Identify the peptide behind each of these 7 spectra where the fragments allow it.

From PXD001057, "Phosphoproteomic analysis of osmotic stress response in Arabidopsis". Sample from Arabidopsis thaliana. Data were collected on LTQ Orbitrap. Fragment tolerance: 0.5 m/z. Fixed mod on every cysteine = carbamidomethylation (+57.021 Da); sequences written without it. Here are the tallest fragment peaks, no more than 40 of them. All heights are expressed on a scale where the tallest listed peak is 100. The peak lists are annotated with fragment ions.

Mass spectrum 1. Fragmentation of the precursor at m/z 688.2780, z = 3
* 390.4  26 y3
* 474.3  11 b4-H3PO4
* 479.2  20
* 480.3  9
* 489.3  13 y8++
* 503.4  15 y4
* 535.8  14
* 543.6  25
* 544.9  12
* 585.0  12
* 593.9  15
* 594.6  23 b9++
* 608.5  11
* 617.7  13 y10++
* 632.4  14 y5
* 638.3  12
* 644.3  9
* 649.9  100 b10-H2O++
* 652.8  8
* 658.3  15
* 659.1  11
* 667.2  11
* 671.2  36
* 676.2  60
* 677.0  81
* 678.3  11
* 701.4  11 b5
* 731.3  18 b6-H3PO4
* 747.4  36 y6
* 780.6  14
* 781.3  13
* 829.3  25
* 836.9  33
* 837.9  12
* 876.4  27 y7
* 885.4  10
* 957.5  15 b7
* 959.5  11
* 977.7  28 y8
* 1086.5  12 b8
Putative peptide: FQS[+79.9663]EEQQQ[+0.9840]TEDELQDK (50%); FQS[+79.9663]EEQQQTEDELQDK with an M+1 precursor (35%); FQS[+79.9663]EEQQ[+0.9840]QTEDELQDK (10%)

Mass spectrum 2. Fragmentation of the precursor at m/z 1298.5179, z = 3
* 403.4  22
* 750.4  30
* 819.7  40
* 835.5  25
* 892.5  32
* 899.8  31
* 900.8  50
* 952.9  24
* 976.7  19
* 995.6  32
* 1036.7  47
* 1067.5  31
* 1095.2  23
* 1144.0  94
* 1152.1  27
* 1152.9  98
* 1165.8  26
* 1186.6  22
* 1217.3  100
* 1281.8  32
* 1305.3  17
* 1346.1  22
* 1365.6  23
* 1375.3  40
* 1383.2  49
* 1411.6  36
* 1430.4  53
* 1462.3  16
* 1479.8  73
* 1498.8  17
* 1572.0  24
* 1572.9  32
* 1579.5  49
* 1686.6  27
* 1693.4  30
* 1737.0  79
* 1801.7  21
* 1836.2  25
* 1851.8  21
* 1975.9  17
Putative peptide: not identified

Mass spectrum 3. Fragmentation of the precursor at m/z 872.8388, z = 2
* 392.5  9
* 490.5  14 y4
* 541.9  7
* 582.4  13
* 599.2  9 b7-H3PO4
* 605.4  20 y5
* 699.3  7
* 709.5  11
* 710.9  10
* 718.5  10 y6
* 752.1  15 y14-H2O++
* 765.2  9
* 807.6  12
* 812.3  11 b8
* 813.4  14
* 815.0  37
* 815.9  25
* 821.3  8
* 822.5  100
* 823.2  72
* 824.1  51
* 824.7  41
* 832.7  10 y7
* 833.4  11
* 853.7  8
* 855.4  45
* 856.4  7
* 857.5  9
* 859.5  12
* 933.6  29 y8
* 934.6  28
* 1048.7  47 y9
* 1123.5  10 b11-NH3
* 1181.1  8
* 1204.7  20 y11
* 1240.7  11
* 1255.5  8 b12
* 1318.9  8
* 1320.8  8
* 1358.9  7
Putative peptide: S[+79.9663]GSNN[+0.9840]GVDTNLDAEDR (55%); SGS[+79.9663]N[+0.9840]NGVDTNLDAEDR (15%); S[+79.9663]GSN[+0.9840]NGVDTNLDAEDR (15%)
The fragments leave the site open.

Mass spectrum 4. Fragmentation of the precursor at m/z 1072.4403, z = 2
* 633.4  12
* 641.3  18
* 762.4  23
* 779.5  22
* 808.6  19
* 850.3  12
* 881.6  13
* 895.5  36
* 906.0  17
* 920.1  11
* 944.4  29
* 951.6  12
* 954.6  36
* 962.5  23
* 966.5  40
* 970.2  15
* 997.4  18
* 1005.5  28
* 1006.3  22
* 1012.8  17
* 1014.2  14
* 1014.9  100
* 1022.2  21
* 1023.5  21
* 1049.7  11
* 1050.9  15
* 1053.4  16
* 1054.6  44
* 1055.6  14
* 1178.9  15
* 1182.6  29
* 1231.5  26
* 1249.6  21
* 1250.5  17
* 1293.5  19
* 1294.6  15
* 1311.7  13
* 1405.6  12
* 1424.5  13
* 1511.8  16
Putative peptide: no confident match

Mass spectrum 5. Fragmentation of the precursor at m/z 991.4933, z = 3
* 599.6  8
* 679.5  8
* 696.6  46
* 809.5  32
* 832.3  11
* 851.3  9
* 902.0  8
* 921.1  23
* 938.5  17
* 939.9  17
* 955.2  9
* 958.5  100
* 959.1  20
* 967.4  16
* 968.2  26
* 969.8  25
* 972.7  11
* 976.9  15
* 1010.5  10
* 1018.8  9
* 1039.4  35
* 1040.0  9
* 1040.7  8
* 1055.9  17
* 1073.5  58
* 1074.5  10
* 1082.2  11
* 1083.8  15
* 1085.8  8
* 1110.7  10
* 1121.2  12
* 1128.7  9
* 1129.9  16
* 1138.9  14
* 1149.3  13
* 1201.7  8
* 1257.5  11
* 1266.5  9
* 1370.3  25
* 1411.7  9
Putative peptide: no confident match

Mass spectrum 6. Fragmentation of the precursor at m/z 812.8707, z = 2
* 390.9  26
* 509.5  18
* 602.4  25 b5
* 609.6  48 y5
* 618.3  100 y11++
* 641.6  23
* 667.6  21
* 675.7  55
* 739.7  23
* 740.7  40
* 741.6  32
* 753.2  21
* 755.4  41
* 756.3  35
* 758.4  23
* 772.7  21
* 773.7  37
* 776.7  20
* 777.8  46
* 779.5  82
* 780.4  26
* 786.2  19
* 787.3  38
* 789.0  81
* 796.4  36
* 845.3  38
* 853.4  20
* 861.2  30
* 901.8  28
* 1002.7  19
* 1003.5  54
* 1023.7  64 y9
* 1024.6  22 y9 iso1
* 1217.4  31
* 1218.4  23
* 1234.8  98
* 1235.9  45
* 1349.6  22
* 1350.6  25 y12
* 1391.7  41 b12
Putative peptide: NCDPN[+0.9840]GPLM[+15.9949]LYVSK (95%)

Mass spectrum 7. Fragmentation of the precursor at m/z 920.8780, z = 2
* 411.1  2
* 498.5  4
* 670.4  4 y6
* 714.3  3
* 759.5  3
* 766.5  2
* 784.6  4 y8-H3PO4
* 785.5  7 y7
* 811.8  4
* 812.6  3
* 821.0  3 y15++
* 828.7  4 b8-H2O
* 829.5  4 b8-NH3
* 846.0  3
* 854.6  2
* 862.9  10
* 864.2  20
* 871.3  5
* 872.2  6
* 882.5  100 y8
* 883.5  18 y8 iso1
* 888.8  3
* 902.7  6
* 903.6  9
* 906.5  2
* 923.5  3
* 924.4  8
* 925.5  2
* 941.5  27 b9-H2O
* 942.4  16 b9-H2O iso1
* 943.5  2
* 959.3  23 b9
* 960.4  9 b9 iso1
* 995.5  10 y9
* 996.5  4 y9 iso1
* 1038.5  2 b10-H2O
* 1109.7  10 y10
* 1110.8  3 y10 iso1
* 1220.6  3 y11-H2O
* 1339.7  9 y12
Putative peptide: TVDGETENLPN[+0.9840]GDSS[+79.9663]PK (90%); TVDGETENLPN[+0.9840]GDS[+79.9663]SPK (5%)
The fragments leave the site open.